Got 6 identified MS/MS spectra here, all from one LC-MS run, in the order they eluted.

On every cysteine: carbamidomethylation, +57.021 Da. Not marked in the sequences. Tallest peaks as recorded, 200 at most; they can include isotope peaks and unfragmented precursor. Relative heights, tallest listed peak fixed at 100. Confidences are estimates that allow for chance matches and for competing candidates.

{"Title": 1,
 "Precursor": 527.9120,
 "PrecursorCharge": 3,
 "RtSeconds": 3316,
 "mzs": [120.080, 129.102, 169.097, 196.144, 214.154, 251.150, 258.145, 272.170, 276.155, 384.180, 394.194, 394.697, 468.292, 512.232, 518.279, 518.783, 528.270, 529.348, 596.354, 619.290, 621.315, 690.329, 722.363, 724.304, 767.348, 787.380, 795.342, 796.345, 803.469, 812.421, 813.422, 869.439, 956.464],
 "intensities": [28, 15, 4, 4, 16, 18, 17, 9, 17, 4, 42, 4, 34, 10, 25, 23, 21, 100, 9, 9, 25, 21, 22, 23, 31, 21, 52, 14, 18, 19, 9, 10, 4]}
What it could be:
1. MYRTDGAPAEVDEK: probable
Order not fixed by the main ion series: M1-G6, E10-D12, E13-K14
Labelled peaks:
b7 795.342
y7^2+ 394.194
a7 767.348
b6 724.304
y6 690.329
y7 787.380
y2 276.155
y2-H2O 258.145
y1-H2O 129.102
b7 iso1 796.345
internal PAEVD 512.232
y5 619.290
y7^2+ iso1 394.697

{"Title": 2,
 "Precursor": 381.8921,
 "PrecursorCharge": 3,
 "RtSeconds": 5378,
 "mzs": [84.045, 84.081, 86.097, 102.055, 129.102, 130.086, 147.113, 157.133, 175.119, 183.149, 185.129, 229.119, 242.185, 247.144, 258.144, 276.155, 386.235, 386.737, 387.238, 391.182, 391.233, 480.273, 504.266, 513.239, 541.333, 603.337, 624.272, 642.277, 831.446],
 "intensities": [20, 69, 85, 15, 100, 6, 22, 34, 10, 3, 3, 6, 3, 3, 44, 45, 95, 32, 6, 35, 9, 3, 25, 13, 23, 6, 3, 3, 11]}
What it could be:
1. ALKVEVLDEK: secure
Order not fixed by the main ion series: A1-L2, V4-E5
Labelled peaks:
y1-H2O 129.102
immonium L/I 86.097
immonium K-NH3 84.081
y2 276.155
y2-H2O 258.144
y3 391.182
a2 157.133
y4 504.266
b5 541.333
y1 147.113
immonium E-H2O 84.045
immonium E 102.055
y7 831.446
y1-NH3 130.086
internal VE 229.119
y5 603.337
internal LK 242.185
b2 185.129
y8^2+ 480.273

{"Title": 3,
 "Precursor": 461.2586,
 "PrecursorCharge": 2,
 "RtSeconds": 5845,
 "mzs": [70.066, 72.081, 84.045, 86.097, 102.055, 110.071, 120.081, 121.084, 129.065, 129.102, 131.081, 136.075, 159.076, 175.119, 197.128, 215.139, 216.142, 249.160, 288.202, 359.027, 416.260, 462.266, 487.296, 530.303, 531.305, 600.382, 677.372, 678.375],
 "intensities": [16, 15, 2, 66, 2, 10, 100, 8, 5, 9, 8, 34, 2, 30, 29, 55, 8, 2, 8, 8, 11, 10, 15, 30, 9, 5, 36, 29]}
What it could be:
1. SAYLAQLR: probable
Order not fixed by the main ion series: S1-A2
Labelled peaks:
immonium L/I 86.097
immonium Y 136.075
y1 175.119
y4 487.296
y3 416.260
y2 288.202
a2 131.081
y5 600.382
immonium Q-NH3 84.045
b2 159.076

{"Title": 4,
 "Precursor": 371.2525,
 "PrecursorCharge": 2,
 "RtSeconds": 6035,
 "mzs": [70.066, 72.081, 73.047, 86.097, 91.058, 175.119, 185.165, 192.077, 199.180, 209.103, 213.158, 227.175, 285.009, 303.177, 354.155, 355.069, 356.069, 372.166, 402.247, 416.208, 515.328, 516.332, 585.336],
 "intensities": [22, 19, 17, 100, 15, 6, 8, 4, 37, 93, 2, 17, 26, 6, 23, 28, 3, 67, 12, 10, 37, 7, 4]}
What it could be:
1. LLLVGAR: probable
Order not fixed by the main ion series: G5-A6
Labelled peaks:
immonium L/I 86.097
y5 515.328
a2 199.180
immonium V 72.081
b2 227.175
y4 402.247
internal LV-CO 185.165
y5 iso1 516.332
y3 303.177
y1 175.119
internal LV 213.158

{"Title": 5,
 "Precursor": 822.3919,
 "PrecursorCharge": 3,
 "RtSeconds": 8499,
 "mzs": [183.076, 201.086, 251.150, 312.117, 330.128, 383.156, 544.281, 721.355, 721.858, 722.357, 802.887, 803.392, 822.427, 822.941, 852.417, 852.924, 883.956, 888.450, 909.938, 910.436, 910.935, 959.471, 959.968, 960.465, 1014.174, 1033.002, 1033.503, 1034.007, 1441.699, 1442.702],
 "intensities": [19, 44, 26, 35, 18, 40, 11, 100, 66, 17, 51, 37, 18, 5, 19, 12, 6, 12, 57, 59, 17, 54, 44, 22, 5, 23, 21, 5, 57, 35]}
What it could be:
1. EAEAFVDVYPQSGGTRVDYYAK: probable
Order not fixed by the main ion series: E1-A2, P10-D18, Y19-K22
Labelled peaks:
y13^2+ 721.355
y13^2+ iso1 721.858
y16^2+ iso1 910.436
y13 1441.699
y16^2+ 909.938
y17^2+ 959.471
y14^2+ 802.887
y17^2+ iso1 959.968
b2 201.086
b4-H2O 383.156
y14^2+ iso1 803.392
y13 iso1 1442.702
b3-H2O 312.117
y18^2+ 1033.002
y17^2+ iso2 960.465
y18^2+ iso1 1033.503
y15^2+ 852.417
b2-H2O 183.076
b3 330.128
y13^2+ iso2 722.357
y16^2+ iso2 910.935
y15^2+ iso1 852.924
y4 544.281
y18^2+ iso2 1034.007

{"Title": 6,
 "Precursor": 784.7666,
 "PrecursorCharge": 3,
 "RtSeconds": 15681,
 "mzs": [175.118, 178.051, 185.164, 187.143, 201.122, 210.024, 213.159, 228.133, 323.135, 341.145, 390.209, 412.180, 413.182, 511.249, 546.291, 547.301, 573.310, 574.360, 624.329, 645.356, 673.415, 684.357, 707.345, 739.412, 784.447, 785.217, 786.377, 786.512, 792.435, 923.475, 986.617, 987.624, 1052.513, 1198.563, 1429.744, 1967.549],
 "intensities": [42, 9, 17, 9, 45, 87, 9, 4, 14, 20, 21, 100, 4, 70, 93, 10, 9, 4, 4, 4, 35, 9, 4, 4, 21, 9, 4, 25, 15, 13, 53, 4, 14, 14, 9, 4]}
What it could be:
1. [Gln->pyro-Glu]-QATGAVLVTVDNDVTVLVTVVGAK: probable
Order not fixed by the main ion series: Q1-G4, V8-V14, T15-V16, T19-K24
Labelled peaks:
b5 412.180
b6 511.249
y10 986.617
y2-NH3 201.122
y7 673.415
y8 786.512
b4 341.145
internal VL-CO 185.164
b4-H2O 323.135
internal VL 213.159
b7 624.329
y10 iso1 987.624
internal GAV 228.133
y6 574.360
b5 iso1 413.182

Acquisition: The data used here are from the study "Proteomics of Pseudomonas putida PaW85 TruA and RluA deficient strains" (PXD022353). The sample is from Pseudomonas putida KT2440. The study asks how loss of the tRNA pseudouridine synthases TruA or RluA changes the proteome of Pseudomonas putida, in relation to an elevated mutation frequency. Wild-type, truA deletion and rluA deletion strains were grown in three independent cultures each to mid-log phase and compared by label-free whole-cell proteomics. Conditions of this sample: strain: PaW85 (KT2440 isogenic); material: whole cells; genotype: wild type; medium: M9 glucose + casamino acids; time: mid-log phase. Digestion protease: trypsin. For these measurements the instrument was LTQ Orbitrap XL.